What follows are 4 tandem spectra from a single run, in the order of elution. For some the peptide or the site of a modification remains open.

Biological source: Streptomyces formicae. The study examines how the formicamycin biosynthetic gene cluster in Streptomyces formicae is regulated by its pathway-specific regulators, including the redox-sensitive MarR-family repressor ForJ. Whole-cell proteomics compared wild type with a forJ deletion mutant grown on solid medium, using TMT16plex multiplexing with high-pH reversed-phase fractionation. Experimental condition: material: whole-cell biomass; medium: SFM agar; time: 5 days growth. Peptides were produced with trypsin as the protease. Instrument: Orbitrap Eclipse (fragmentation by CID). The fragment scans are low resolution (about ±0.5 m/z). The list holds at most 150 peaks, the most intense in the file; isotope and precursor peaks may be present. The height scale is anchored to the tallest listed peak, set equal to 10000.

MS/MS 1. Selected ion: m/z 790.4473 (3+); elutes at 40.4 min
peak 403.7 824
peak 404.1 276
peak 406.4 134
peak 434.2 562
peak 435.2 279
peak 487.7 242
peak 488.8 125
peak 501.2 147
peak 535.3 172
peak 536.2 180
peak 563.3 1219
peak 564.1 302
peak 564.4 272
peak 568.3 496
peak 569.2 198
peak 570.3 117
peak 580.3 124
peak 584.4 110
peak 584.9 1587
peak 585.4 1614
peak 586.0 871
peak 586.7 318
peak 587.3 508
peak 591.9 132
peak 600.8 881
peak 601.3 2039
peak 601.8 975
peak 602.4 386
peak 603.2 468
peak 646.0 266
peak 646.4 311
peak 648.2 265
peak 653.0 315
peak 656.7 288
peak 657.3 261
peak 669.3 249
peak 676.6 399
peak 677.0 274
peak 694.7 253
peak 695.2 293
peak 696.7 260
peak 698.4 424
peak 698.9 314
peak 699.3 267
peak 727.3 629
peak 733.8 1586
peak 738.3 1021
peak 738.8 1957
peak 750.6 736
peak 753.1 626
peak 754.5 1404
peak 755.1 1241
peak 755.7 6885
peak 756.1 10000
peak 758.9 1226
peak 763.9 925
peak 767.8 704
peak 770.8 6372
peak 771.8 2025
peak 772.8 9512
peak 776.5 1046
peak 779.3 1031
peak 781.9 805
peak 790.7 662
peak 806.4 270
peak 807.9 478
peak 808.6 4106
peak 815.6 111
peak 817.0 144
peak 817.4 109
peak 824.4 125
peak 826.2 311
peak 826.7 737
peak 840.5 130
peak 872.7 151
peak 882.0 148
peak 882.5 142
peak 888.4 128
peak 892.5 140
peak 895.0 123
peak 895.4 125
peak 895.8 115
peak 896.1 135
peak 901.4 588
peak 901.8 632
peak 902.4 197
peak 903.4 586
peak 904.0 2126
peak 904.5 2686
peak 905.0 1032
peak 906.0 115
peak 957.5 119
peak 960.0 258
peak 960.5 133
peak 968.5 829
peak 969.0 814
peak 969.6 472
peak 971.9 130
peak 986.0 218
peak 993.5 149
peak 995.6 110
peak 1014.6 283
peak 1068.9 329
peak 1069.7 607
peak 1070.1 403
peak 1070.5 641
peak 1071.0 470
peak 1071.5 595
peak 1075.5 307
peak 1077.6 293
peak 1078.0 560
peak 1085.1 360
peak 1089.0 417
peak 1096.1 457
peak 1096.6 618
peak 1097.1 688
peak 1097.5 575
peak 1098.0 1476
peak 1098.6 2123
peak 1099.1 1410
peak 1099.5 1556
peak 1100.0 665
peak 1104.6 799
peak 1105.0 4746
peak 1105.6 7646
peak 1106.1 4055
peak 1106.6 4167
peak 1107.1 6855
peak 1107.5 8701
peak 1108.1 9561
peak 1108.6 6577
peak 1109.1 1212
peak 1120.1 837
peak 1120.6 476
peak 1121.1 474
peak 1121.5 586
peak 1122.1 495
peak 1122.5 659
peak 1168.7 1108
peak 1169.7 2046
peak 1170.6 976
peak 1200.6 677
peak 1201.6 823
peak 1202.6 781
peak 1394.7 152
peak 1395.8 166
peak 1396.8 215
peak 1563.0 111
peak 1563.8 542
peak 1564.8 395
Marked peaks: 904.0 y15++, 584.9 y9++, 733.8 y12++, 1098.0 b16++, 563.3 b2, 1168.7 y9, 600.8 b8++, 968.5 y16++, 403.7 b4++, 781.9 y13++, 1200.6 b8, 434.2 b1, 568.3 y6, 806.4 b4, 569.2 y6 isotope
Candidate: [TMTpro]-EESRPAPEPAK[TMTpro]PAGPAR isolated at M+1, probability 0.25
Neutral mass: 2368.320 Da (M+1 peak)

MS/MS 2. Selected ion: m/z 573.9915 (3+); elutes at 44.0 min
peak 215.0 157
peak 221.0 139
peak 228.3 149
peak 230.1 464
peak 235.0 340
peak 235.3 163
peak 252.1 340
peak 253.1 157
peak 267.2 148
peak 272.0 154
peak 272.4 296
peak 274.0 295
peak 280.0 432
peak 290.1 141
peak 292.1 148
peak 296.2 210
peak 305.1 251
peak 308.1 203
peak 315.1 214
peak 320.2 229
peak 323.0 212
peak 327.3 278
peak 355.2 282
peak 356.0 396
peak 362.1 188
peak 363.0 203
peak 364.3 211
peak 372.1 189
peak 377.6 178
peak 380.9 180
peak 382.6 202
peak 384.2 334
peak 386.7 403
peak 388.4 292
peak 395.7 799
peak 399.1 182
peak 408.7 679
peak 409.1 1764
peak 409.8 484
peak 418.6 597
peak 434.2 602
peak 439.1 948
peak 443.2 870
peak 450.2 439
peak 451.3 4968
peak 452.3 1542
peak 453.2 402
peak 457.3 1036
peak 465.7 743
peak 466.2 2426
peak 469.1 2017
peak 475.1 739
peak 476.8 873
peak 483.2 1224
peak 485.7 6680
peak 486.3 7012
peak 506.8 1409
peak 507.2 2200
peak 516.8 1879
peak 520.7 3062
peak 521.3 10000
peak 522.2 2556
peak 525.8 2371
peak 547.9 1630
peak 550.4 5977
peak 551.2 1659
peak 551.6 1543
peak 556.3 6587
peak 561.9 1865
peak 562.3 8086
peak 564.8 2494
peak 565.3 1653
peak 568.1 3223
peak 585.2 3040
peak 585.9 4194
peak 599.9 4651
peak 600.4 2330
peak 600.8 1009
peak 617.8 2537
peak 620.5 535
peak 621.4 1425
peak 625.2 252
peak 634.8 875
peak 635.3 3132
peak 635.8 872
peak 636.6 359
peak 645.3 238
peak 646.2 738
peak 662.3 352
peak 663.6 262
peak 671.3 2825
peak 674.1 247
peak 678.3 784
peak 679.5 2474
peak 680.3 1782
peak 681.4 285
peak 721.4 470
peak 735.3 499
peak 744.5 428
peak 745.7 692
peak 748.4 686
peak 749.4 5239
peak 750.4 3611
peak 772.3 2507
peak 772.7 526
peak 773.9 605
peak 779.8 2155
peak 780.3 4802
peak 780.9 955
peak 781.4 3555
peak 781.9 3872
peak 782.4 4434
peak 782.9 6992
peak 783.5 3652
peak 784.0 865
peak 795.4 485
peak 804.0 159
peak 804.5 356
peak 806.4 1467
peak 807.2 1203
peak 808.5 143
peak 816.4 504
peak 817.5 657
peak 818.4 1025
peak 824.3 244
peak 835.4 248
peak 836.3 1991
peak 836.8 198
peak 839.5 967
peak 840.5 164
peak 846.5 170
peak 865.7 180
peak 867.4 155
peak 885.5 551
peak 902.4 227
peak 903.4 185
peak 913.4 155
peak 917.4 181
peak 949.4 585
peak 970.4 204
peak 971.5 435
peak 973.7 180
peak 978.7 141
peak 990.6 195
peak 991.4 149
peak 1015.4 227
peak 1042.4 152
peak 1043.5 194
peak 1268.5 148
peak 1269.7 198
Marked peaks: 521.3 b2, 485.7 y6++, 550.4 y2, 749.4 b4, 451.3 y1, 599.9 y8++, 568.1 prec-H2O+++, 635.3 b9++, 520.7 b7++, 585.2 b8++, 522.2 b2 isotope, 679.5 y3, 551.2 y2 isotope, 806.4 b5, 457.3 y5++, 476.8 y6-H2O++, 443.2 b6-H2O++, 620.5 b3, 816.4 y4
Candidate: [TMTpro]-TDVEGPHEVK[TMTpro] isolated at M+1, probability 0.99
Modifications: a TMTpro tag on the N-terminus and a TMTpro tag on K10
Formula: C63[13C]14H125N15[15N]4O24
Monoisotopic mass: 1717.9496 Da
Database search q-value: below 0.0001
From protein: L-fuco-beta-pyranose dehydrogenase (KY5_1356c, A0A291Q4I1)
Neutral mass: 1718.953 Da (M+1 peak)
Order taken from the database: T1-D2

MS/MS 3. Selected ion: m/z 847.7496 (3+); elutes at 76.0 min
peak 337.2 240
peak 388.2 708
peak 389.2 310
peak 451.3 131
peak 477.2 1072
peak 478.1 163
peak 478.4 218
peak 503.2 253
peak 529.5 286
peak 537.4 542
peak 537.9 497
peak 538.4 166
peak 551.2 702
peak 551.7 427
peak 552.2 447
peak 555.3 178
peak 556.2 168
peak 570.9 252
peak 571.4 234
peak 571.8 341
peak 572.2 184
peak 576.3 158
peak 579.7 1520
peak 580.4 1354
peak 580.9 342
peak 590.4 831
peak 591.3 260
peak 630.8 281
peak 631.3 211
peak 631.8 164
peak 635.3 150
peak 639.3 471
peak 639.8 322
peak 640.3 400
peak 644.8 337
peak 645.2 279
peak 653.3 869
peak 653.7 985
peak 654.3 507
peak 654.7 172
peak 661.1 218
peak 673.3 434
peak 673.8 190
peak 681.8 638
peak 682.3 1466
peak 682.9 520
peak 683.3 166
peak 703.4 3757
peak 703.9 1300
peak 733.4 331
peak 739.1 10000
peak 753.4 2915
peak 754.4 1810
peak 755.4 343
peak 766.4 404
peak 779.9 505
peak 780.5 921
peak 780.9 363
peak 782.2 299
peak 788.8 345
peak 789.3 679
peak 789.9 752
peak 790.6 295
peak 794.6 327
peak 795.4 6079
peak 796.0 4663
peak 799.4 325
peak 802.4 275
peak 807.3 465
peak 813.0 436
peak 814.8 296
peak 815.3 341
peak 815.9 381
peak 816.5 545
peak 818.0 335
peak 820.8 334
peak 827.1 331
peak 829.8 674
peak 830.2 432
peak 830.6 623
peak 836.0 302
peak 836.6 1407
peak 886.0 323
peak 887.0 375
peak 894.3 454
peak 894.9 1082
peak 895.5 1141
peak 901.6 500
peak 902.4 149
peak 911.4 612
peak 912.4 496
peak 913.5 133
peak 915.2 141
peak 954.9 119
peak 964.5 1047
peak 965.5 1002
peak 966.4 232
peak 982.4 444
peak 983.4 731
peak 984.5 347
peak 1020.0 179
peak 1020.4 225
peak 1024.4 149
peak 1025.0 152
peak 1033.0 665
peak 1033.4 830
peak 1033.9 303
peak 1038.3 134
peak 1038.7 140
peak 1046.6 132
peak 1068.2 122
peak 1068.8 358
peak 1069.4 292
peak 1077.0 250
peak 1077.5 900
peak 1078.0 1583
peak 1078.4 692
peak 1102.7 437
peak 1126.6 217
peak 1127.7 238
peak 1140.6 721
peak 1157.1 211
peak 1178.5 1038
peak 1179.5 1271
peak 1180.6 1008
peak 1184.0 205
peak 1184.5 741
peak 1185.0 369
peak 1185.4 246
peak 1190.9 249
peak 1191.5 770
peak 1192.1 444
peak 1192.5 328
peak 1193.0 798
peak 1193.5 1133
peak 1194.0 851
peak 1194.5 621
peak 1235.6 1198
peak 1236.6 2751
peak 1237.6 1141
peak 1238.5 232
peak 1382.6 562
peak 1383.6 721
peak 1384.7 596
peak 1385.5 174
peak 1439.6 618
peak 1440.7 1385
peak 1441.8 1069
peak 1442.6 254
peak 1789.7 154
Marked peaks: 753.4 b4, 754.4 b4 isotope, 579.7 b8++, 682.3 b10++, 1235.6 y11, 894.9 y16++, 477.2 b2, 964.5 b6, 1178.5 y10, 653.7 b9++, 1077.5 b17++, 590.4 b3, 388.2 y3, 1439.6 y13, 911.4 y7, 1382.6 y12, 982.4 y8, 788.8 y14++, 591.3 b3 isotope, 503.2 y4, 1126.6 b18++, 478.1 b2 isotope
Candidate: [TMTpro]-GDLYPNHGFGPVANYMDVNR isolated at M+1, probability 0.40; [TMTpro]-GDLYPNHGFGPVAN[Deamidated]YMDVNR, probability 0.35; [TMTpro]-GDLYPNHGFGPVANYMDVN[Deamidated]R, probability 0.15; [TMTpro]-GDLYPN[Deamidated]HGFGPVANYMDVNR, probability 0.05
Deamidation and a 13C precursor both add about 1 Da.
Neutral mass: 2540.227 Da (M+1 peak)

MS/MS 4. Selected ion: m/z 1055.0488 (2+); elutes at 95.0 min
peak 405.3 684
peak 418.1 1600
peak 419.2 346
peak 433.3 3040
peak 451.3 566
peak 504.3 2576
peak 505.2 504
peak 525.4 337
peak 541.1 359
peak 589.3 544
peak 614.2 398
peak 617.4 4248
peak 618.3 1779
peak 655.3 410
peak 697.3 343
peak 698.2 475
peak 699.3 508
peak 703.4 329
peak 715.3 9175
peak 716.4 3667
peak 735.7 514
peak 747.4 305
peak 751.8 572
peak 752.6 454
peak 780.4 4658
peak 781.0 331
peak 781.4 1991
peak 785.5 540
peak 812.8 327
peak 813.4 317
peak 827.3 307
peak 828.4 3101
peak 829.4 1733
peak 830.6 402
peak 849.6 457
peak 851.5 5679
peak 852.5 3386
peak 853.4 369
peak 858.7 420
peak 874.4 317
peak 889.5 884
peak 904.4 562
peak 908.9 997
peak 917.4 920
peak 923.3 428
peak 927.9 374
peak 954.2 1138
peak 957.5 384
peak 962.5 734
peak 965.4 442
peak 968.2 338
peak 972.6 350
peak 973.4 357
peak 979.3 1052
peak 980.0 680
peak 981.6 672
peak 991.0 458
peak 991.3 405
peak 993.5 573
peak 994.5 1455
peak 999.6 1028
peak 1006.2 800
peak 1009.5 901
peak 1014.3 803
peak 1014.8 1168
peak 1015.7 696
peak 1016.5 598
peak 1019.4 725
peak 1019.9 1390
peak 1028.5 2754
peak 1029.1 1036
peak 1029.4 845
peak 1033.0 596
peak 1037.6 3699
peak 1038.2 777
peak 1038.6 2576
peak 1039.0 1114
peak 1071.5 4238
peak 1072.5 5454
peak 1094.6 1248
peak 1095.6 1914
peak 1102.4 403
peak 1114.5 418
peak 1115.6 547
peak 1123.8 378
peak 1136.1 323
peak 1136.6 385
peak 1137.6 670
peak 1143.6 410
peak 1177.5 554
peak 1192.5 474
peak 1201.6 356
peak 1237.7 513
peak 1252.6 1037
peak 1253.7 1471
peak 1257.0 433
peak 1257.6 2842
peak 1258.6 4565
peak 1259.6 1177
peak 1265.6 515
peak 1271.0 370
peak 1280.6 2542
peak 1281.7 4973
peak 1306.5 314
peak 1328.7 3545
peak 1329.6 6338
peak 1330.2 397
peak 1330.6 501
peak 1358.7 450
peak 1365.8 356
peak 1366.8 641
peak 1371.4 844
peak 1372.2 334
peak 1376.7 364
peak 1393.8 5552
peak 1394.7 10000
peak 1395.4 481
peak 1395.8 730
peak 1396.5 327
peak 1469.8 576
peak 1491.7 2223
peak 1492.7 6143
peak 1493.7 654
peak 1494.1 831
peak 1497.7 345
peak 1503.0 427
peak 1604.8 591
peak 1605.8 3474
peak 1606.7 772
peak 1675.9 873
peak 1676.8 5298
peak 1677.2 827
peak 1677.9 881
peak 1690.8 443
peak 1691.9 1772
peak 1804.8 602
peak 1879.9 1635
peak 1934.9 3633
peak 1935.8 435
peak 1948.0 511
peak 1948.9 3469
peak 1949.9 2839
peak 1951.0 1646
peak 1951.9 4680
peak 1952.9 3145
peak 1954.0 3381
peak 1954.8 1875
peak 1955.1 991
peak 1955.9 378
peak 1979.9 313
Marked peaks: 715.3 y7, 851.5 b5, 1393.8 b9, 780.4 b4, 617.4 b3, 1071.5 y10, 1037.6 b6, 716.4 y7 isotope, 1328.7 y12, 852.5 b5 isotope, 828.4 y8, 433.3 b1, 1257.6 y11, 504.3 b2, 1280.6 b8, 1491.7 y13, 829.4 y8 isotope, 418.1 y4, 1094.6 b7, 1009.5 a6, 1675.9 y15, 405.3 a1, 1604.8 y14, 589.3 a3, 505.2 b2 isotope, 1690.8 b12, 1376.7 b9-NH3, 1365.8 a9, 419.2 y4 isotope, 697.3 y7-H2O
Candidate: [TMTpro]-QALYAWGWLPAEGADR isolated at M+1, probability 0.99
Modifications: a TMTpro tag on the N-terminus
Formula: C92[13C]7H143N23[15N]2O26
Monoisotopic mass: 2107.0812 Da
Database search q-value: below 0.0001
From protein: Serine phosphatase RsbU, regulator of sigma subunit (KY5_3232c, A0A291Q8X7)
Neutral mass: 2108.083 Da (M+1 peak)
Order taken from the database: P10-E12, G13-R16